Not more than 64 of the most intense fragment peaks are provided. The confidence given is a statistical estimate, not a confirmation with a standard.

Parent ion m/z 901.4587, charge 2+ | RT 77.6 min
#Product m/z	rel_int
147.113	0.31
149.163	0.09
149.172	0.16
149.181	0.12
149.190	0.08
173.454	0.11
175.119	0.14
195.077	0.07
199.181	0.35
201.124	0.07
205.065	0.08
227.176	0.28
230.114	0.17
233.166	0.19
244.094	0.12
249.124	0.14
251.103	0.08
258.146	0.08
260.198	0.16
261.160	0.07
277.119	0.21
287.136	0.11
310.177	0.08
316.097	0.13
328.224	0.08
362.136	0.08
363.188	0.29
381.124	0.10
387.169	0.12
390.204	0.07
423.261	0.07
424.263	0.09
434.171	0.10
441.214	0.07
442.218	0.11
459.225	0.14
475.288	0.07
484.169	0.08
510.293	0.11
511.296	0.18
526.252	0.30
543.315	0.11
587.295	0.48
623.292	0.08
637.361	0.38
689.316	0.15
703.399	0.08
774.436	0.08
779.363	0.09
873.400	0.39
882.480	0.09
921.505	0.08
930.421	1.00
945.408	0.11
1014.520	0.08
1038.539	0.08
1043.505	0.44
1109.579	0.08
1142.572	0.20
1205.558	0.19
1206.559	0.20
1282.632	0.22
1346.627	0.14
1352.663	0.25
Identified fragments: y1 at 147.113, a2 at 199.181, b2 at 227.176, y2-H2O at 258.146, int(TQG) at 287.136, b3 at 328.224, y3 at 363.188, int(TQGM[Oxidation]) at 434.171, y4 at 526.252, y5 at 689.316, y14-H2O^2 at 779.363, y7 at 873.400, y8 at 930.421, y9 at 1043.505, y10 at 1142.572, y12-CH4SO at 1282.632, y12 at 1346.627
Proposed sequence: LLTQGM[Oxidation]VLGPSYYSEK
Match confidence: very strong, 99%
Close rivals: nothing close
Mods: oxidation on M6 | Backbone bonds with an ion: 11 of 15 | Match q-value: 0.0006 | From protein: Leucine--tRNA ligase (leuS, Q8RIQ3) | Position in protein: 565-580 | Organism: Fusobacterium nucleatum | Precursor neutral mass: 1800.903 Da

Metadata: Derived from Fusobacterium nucleatum subsp. nucleatum ATCC 23726. Sample details: strain: ATCC 23726; material: cells; genome: NZ_CP028109.1. The digesting enzyme was trypsin. Instrument used: Orbitrap Fusion. Fragmentation used: HCD.